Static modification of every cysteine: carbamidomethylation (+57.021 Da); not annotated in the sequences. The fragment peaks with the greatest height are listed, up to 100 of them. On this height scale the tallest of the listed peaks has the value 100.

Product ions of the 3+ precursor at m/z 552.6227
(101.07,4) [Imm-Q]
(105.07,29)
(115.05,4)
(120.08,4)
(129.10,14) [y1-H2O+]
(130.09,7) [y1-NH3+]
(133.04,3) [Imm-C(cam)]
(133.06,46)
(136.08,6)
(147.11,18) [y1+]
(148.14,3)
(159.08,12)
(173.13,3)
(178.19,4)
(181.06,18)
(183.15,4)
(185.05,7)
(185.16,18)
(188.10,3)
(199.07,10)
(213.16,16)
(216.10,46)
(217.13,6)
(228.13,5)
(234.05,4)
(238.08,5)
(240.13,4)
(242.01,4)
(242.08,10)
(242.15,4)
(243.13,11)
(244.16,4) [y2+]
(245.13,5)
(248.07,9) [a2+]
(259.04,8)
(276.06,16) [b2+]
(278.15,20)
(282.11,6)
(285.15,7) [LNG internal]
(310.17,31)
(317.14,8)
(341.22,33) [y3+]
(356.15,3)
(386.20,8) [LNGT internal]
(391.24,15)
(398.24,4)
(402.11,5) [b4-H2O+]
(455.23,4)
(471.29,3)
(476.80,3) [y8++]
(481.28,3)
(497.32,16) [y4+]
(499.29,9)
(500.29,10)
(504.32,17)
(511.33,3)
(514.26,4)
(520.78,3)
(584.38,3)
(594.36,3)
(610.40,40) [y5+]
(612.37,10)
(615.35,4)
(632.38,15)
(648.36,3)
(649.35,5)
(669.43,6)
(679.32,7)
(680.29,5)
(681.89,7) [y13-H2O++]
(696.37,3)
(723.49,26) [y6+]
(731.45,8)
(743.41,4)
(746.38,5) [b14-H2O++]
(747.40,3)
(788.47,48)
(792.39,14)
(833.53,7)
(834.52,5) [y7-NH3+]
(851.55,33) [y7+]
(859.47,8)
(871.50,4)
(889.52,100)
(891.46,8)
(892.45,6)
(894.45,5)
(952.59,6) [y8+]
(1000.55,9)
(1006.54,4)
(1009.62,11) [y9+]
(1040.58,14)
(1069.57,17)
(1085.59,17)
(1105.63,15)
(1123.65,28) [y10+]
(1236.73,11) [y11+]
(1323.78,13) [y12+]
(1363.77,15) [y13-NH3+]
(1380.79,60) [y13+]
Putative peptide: DCGSLNGTQILRPPK (99%)
Mods: only the fixed ones; Calculated mass: 1654.8461 Da; Share of listed intensity explained: 34%; Backbone bonds with an ion: 13 of 14; Precursor neutral mass: 1654.846 Da

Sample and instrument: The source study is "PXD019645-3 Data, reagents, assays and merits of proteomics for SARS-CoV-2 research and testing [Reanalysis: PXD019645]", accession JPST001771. Conditions of this sample: material: cells. For digestion, trypsin was used. Acquisition instrument: Orbitrap Fusion Lumos.